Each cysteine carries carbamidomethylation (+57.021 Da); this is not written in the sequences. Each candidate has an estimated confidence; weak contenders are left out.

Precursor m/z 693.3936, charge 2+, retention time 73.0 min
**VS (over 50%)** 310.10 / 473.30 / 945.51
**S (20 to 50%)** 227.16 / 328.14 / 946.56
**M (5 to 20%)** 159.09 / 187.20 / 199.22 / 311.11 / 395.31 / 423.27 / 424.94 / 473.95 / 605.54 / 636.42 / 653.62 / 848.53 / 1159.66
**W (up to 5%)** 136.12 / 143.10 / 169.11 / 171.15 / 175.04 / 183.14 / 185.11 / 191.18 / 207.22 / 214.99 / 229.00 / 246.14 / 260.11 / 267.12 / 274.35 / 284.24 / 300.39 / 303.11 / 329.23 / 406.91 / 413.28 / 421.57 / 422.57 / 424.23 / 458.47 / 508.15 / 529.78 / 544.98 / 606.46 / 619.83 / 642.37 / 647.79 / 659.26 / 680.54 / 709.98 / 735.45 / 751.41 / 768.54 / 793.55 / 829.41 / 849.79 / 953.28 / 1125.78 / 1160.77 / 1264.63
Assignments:
ion	m/z
y_1	175.04
y_2	246.14
y_3	303.11
y_6	636.42
y_7	751.41
y_8	848.53
y_8 2+	424.94
y_9	945.51
y_9 2+	473.30
y_10 2+	529.78
y_11	1159.66
b_2	227.16
b_3	328.14
b_3-H2O	310.10
b_4-H2O	423.27
a_2	199.22
a_3	300.39
a_4	413.28
Imm-Y	136.12
b_4-H2O isotope	424.23
y_9 isotope	946.56
y_11 isotope	1160.77
Rank 1: ILTIPPDLGYGAR (99%)
Chemical formula: C64H104N16O18; Calculated mass: 1384.7715 Da; Share of listed intensity explained: 72%; Backbone bonds with an ion: 9 of 12; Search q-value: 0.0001; Source protein: Peptidyl-prolyl cis-trans isomerase (Mchl_5109, B7KU82); Location: 106-118; Protein's organism: Methylorubrum extorquens; Precursor neutral mass: 1384.773 Da

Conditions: Source species: Methylorubrum extorquens PA1. Sample conditions: strain: PA1; material: bacterial cells; setting: in planta (Arabidopsis thaliana phyllosphere). The proteins underwent trypsin digestion. Recorded with HCD fragmentation (instrument: Orbitrap Fusion). Expect fragment mass errors of up to 0.5 m/z.